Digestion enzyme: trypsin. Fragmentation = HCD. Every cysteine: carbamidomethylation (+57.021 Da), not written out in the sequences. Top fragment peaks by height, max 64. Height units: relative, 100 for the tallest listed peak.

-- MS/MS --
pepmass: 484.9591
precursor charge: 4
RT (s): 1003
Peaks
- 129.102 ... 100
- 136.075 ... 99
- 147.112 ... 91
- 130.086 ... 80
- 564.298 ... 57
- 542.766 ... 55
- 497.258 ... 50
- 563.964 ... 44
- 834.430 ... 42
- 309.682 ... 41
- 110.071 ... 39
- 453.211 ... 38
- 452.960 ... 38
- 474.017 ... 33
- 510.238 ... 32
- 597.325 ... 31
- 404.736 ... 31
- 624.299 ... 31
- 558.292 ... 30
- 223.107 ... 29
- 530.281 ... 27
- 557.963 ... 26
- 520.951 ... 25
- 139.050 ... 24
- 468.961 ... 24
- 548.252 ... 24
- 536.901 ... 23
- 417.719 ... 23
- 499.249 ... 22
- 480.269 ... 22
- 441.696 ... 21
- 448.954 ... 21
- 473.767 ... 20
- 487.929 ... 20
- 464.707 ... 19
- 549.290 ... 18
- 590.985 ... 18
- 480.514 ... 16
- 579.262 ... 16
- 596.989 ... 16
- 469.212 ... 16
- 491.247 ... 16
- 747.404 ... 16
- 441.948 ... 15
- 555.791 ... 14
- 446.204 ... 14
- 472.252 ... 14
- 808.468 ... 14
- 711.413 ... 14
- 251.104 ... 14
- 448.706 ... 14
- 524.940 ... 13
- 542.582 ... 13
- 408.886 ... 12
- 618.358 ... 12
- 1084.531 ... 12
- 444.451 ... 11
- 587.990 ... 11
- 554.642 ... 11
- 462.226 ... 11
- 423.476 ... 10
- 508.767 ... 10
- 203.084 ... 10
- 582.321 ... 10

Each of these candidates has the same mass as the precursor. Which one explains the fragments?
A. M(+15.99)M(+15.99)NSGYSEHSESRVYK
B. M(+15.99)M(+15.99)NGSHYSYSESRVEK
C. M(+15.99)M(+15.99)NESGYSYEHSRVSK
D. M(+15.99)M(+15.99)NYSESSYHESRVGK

Option: B; peptide: M(+15.99)M(+15.99)NGSHYSYSESRVEK. b and y ions that find a matching peak: 4 for A, 13 for B, 3 for C and 3 for D.

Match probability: 99%
Fragment matches:
- y1-H2O+, 129.102
- imm Y, 136.075
- y1+, 147.112
- y1-NH3+, 130.086
- y9++, 542.766
- y7+, 834.430
- y5++, 309.682
- imm H, 110.071
- y13+++, 510.238
- y10++, 624.299
- precursor-CH4SO++++, 468.961
- y14+++, 548.252
- y7++, 417.719
- y8++, 499.249
- precursor-CH4SO++++ M+1, 469.212
- y6+, 747.404
- int. ESRV, 472.252
- y5+, 618.358
- y9+, 1084.531
- y11+++, 462.226